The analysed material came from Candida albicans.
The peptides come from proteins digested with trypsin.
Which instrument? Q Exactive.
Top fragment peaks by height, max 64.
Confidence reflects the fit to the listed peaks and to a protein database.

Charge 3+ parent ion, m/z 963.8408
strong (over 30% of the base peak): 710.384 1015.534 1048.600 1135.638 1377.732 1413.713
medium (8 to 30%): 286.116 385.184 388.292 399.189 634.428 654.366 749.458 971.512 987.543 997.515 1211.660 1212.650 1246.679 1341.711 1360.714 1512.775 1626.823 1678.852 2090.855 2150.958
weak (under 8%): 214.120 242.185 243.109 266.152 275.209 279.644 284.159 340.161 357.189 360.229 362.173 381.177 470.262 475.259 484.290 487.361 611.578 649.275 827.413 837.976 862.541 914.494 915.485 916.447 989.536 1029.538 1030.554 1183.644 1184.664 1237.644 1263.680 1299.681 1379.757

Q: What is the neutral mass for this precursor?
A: By the relation M = (m/z − 1.00728) × 3, M is 2888.501 Da.

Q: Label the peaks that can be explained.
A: internal NV = 214.12; internal IK = 242.19; internal NQ = 243.11; internal PVS-H2O = 266.15; y2 = 275.21; internal PVS = 284.16; b3 = 286.12; a4 = 357.19; internal FVI = 360.23; internal PYT = 362.17; b4 = 385.18; y3 = 388.29; internal PVSD = 399.19; internal IDFV = 475.26; y4 = 487.36; y5 = 634.43; b6 = 654.37; y6 = 749.46; y7 = 862.54; b8 = 914.49; a9 = 987.54; b9-H2O = 997.52; b9 = 1015.53; y9 = 1048.60; y10 = 1135.64; b11 = 1211.66; y11-NH3 = 1246.68; y11 = 1263.68; y12-NH3 = 1360.71; y12 = 1377.73; b13 = 1413.71; b14 = 1512.78; b15 = 1626.82; y15 = 1678.85

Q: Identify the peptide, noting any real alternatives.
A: GNNVIRPYTPVSDVNQSGEIDFVIKK
Estimated confidence: 0.99

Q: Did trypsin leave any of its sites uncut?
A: 1; cleavage was missed after K25.

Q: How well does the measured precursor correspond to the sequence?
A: With a calculated m/z of 963.8417, the error comes to -0.9 ppm.